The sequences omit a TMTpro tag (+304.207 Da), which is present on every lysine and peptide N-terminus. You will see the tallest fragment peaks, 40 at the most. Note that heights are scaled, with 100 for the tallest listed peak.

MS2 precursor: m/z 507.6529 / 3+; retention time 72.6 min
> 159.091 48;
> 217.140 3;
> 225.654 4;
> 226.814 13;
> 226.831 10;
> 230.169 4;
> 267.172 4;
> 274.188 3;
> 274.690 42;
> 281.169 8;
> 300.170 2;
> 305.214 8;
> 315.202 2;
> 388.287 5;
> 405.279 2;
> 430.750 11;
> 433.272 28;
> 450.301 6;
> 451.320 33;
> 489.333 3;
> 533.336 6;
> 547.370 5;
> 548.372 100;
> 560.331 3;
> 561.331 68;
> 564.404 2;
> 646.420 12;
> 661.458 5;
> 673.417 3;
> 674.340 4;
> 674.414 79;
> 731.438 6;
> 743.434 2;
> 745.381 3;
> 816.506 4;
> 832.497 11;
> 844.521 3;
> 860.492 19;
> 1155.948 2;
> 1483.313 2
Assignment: QQLWIPK
Confidence in the match: secure
Competing matches: -
Modified residues: only the fixed ones; Molecular formula: C60[13C]14H119N13[15N]4O16; Precursor error: -0.2 ppm; Neutral mass: 1519.937 Da; Residues the ladder does not order: none
Ion assignments:
- imm(W), 159.091
- y_2(2+), 274.690
- int(LW), 300.170
- tag ion, 305.214
- a_1, 405.279
- b_1, 433.272
- y_1, 451.320
- a_2, 533.336
- y_2, 548.372
- b_2, 561.331
- a_3, 646.420
- y_3, 661.458
- b_3, 674.414
- a_4, 832.497
- b_4, 860.492

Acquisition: Proteolysis was carried out with trypsin. Recorded on Orbitrap Fusion Lumos.